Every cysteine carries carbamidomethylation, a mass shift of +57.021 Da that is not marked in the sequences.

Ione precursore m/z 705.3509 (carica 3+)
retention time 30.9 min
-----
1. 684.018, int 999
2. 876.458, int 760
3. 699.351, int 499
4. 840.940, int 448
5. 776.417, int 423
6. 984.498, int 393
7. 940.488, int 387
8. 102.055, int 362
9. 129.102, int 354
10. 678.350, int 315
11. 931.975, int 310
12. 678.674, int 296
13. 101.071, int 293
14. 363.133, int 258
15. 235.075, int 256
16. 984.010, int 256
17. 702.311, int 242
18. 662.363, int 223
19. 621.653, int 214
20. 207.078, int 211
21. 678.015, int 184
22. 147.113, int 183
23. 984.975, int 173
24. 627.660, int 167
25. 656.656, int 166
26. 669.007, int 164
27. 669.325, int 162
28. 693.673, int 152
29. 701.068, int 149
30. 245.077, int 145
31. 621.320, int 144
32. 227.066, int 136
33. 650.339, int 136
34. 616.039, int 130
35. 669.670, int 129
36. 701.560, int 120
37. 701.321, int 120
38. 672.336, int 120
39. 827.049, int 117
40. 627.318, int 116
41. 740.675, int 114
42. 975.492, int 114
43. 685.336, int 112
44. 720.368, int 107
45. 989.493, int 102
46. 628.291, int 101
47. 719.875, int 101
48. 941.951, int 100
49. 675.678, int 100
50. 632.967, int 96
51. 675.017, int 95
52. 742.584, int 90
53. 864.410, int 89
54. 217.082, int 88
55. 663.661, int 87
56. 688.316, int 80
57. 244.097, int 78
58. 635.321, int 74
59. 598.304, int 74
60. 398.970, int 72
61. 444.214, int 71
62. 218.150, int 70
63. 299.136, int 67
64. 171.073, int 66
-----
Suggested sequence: M(+15.99)SQAELDKQAARQHNTAAK
Posterior probability: 0.99
Close rivals: none in contention
Elemental formula: C85H144N30O31S | Cleavages seen: 9 of 18 | Order not fixed by the main ion series: K8-A17
Annotation:
y1 147.113
y2 218.150
y12^2+ 662.363
y13^2+ 719.875
y14^2+ 776.417
y15^2+ 840.940
y16^2+ 876.458
y17^2+ 940.488
y18^2+ 984.010
b2 235.075
b3 363.133
y1-18 129.102
y17-17^2+ 931.975
y18-17^2+ 975.492
b3-64 299.136
a2 207.078
precursor-64^3+ 684.018
precursor-18^3+ 699.351
imm. Q 101.071
imm. E 102.055

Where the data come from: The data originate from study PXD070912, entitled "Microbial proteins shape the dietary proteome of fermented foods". Metaproteomic survey of 17 fermented foods, each analysed in triplicate, to measure how much microbial protein contributes to the food proteome. This subset holds three tempeh runs. The sample: material: tempeh; extract: SDS lysate, S-Trap tryptic peptides. Protease for the digest: trypsin. Instrument = Orbitrap Exploris 480; fragmentation = HCD.